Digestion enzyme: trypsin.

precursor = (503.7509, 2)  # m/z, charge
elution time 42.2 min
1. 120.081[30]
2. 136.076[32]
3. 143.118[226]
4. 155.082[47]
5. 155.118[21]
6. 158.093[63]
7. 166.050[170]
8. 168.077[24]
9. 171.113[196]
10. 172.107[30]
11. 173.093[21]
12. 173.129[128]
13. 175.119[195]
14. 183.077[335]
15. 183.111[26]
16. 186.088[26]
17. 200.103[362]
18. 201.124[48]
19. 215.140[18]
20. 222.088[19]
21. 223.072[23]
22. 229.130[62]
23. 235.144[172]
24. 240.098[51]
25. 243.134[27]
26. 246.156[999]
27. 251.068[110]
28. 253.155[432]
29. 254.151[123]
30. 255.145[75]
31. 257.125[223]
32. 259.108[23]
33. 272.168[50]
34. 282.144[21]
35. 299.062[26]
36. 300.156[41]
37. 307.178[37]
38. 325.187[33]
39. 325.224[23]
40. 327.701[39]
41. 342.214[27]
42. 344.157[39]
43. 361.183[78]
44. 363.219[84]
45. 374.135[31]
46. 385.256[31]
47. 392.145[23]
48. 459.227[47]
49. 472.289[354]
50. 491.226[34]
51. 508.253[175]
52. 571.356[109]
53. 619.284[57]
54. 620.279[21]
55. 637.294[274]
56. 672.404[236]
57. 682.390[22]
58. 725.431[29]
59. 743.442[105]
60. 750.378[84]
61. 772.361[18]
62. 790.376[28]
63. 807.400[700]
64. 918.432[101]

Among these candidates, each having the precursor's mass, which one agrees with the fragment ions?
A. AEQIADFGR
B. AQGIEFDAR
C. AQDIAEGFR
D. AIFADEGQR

Option B.

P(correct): 99%
Fragment assignments: {"120.081": "imm F", "143.118": "int(GI-CO)", "158.093": "y_1-NH3", "171.113": "int(GI)", "172.107": "a_2", "175.119": "y_1", "183.077": "b_2-NH3", "186.088": "int(QG)", "200.103": "b_2", "215.140": "int(IE-CO)", "229.130": "a_3", "240.098": "b_3-NH3", "243.134": "int(IE)", "246.156": "y_2", "257.125": "b_3", "282.144": "int(GIE-H2O)", "300.156": "int(GIE)", "344.157": "y_3-NH3", "361.183": "y_3", "374.135": "int(EFD-H2O)", "392.145": "int(EFD)", "459.227": "y_8-H2O(2+)", "491.226": "y_4-NH3", "508.253": "y_4", "619.284": "y_5-H2O", "637.294": "y_5", "750.378": "y_6", "790.376": "y_7-NH3", "807.400": "y_7", "918.432": "y_8-NH3"}